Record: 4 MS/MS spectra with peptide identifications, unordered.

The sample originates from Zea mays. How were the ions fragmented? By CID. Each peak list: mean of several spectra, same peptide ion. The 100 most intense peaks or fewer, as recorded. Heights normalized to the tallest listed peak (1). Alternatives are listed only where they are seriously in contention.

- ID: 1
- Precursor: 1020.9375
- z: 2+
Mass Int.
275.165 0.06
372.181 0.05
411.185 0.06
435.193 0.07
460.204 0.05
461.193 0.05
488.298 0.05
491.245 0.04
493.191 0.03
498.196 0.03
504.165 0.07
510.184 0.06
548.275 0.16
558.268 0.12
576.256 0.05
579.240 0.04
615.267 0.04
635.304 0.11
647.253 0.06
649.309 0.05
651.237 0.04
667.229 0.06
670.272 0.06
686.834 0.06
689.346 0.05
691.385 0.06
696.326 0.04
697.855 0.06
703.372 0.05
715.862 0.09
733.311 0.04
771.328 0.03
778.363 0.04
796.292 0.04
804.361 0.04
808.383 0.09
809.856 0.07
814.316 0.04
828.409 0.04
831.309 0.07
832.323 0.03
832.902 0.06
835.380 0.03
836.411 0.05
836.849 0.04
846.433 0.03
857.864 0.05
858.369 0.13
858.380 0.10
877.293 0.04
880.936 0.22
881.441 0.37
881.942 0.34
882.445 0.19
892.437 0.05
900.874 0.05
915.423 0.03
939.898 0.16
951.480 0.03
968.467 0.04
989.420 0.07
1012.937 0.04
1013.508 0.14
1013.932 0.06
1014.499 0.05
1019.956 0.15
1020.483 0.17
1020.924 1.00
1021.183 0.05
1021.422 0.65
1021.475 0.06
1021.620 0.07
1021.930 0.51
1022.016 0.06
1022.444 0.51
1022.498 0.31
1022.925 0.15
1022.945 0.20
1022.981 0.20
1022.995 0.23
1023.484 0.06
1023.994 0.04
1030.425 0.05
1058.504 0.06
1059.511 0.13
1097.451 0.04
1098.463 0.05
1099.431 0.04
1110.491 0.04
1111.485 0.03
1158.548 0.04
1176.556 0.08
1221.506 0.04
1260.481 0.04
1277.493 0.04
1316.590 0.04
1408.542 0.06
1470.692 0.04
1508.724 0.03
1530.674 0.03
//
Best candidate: YYGGNEFIDM(ox)AESLC(cam)QK, 0.90
Matched peaks:
275.165  y2
435.193  y3
548.275  y4
635.304  y5
667.229  b6-NH3
831.309  b7
832.323  b7 isotope
835.380  y7
857.864  y15^2
858.380  y15^2 isotope
1020.924  precursor^2
1021.422  precursor^2 isotope
1021.930  precursor^2 2nd isotope
1022.444  precursor^2 3rd isotope
1277.493  b11

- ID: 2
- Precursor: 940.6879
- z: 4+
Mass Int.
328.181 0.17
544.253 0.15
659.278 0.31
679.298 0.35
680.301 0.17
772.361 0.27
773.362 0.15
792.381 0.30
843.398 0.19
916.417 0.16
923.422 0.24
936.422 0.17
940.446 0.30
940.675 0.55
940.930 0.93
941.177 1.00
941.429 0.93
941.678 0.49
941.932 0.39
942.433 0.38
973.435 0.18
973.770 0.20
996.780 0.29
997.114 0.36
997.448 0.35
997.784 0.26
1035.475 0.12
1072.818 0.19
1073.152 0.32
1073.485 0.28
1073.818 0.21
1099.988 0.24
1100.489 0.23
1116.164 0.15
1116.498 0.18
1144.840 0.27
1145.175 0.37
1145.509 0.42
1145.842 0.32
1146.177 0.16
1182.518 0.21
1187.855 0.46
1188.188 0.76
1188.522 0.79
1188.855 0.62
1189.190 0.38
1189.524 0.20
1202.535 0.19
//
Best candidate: VVESEDIAENTGLGFPHTSHC(cam)LASGDIMISC(cam)LGDK, 0.90
Matched peaks:
328.181  b3
544.253  b5
659.278  b6
679.298  y6
680.301  y6 isotope
772.361  b7
773.362  b7 isotope
792.381  y7
843.398  b8
923.422  y8
936.422  precursor-NH3^4
940.675  precursor^4
940.930  precursor^4 isotope
941.177  precursor^4 2nd isotope
941.429  precursor^4 3rd isotope
996.780  y28^3
997.114  y28^3 isotope
997.448  y28^3 2nd isotope
997.784  y28^3 3rd isotope
1072.818  y30^3
1073.152  y30^3 isotope
1073.485  y30^3 2nd isotope
1073.818  y30^3 3rd isotope
1099.988  y20^2
1100.489  y20^2 isotope
1144.840  y32^3
1145.175  y32^3 isotope
1145.509  y32^3 2nd isotope
1145.842  y32^3 3rd isotope
1187.855  y33^3
1188.188  y33^3 isotope
1188.522  y33^3 2nd isotope
1188.855  y33^3 3rd isotope

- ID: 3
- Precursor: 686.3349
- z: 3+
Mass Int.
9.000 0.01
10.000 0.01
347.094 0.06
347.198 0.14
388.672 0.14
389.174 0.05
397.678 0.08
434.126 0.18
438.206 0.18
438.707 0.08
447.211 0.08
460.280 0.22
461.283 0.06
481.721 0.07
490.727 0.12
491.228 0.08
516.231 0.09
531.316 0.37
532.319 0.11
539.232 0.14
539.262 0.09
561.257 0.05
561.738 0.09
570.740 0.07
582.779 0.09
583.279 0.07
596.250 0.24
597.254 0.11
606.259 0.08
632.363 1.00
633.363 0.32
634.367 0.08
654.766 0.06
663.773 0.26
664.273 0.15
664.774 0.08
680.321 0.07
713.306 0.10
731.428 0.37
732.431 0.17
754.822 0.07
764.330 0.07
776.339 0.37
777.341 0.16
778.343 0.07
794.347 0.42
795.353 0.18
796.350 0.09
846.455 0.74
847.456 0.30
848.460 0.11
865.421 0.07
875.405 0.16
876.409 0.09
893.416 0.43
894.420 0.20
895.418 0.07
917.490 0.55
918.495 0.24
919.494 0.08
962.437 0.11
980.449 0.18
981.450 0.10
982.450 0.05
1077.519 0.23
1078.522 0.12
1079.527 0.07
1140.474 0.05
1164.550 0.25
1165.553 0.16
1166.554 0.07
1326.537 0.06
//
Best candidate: VHAAC(cam)GPTVSC(cam)ADVTALATR, 0.99
Matched peaks:
347.094  C(cam)AD internal
347.198  y3
388.672  b8-H2O^2
389.174  b8-H2O^2 isotope
397.678  b8^2
434.126  SC(cam)AD internal
438.206  b9-H2O^2
438.707  b9-H2O^2 isotope
447.211  b9^2
460.280  y4
461.283  y4 isotope
481.721  b10-H2O^2
490.727  b10^2
491.228  b10^2 isotope
531.316  y5
532.319  y5 isotope
539.232  b5
539.262  y10^2
561.738  b11-H2O^2
570.740  b11^2
582.779  y11^2
583.279  y11^2 isotope
596.250  b6
597.254  b6 isotope
606.259  b12^2
632.363  y6
633.363  y6 isotope
634.367  y6 2nd isotope
654.766  b13-H2O^2
663.773  b13^2
664.273  b13^2 isotope
664.774  b13^2 2nd isotope
680.321  precursor-H2O^3
713.306  b14^2
731.428  y7
732.431  y7 isotope
754.822  b15-H2O^2
776.339  b8-H2O
777.341  b8-H2O isotope
778.343  b8-H2O 2nd isotope
794.347  b8
795.353  b8 isotope
796.350  b8 2nd isotope
846.455  y8
847.456  y8 isotope
848.460  y8 2nd isotope
865.421  a9
875.405  y17^2
893.416  b9
894.420  b9 isotope
895.418  b9 2nd isotope
917.490  y9
918.495  y9 isotope
919.494  y9 2nd isotope
962.437  b10-H2O
980.449  b10
981.450  b10 isotope
982.450  b10 2nd isotope
1077.519  y10
1078.522  y10 isotope
1079.527  y10 2nd isotope
1140.474  b11
1164.550  y11
1165.553  y11 isotope
1166.554  y11 2nd isotope
1326.537  b13

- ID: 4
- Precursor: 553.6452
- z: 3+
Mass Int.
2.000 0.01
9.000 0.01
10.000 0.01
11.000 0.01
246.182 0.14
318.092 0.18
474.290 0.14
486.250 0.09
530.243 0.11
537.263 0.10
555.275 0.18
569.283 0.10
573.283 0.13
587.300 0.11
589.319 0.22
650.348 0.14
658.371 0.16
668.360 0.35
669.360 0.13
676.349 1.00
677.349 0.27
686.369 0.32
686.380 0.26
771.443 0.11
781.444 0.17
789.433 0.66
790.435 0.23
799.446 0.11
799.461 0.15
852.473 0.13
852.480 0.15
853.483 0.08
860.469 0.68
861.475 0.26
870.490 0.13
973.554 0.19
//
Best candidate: VGTLDSLLALSDDLVK, 0.99
Matched peaks:
246.182  y2
318.092  SDD internal
474.290  y4
486.250  b5
555.275  b6-H2O
573.283  b6
589.319  y5
658.371  a7
668.360  b7-H2O
669.360  b7-H2O isotope
676.349  y6
677.349  y6 isotope
686.369  b7
781.444  b8-H2O
789.433  y7
790.435  y7 isotope
799.461  b8
852.480  b9-H2O
853.483  b9-H2O isotope
860.469  y8
861.475  y8 isotope
870.490  b9
973.554  y9